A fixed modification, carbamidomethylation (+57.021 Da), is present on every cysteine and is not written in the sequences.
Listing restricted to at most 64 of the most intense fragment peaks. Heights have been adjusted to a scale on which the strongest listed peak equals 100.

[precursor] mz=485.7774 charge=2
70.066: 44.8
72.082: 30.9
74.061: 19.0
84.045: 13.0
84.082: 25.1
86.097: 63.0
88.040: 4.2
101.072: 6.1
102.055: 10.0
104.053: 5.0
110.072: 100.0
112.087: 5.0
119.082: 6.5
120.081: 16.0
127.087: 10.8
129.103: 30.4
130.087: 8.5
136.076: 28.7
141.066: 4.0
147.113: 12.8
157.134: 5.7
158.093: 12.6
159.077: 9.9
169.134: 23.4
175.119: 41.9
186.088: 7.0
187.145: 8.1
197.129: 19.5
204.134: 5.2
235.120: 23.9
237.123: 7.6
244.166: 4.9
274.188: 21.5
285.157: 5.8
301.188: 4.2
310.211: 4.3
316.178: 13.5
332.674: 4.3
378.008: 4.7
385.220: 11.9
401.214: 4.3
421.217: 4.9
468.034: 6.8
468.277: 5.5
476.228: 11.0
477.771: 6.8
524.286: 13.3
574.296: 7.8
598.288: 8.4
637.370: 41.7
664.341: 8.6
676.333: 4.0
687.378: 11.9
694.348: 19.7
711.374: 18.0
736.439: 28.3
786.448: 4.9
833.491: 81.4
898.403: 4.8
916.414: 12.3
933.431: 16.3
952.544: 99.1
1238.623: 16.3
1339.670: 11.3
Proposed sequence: HPVIVSYR
P(correct): 99%
Mods: none; Theoretical neutral mass: 969.5396 Da; Mass error: +0.7 ppm; Cleavages seen: 5 of 7; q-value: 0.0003; Precursor neutral mass: 969.540 Da; Order not shown by the fragments: V5-Y7
Annotation: imm. H at 110.072, y7 at 833.491, imm. L/I at 86.097, imm. P at 70.066, y1 at 175.119, y5 at 637.370, imm. V at 72.082, imm. Y at 136.076, y6 at 736.439, b2 at 235.120, PV-CO internal at 169.134, PV internal at 197.129, b3-H2O at 316.178, y4 at 524.286, y1-NH3 at 158.093, imm. R-NH3 at 112.087, PVI internal at 310.211

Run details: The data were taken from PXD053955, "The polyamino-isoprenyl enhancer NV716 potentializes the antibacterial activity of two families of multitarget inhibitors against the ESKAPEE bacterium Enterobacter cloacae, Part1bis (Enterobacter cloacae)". The sample is from Enterobacter cloacae. Experimental condition: strain: ATCC 23355; material: cell lysate; extract: streptavidin enrichment of click-labelled proteins. Cleavage enzyme: trypsin. Source instrument: Q Exactive Plus. The peak lists were processed by MaxQuant, which moves fragments of known charge to their 1+ m/z.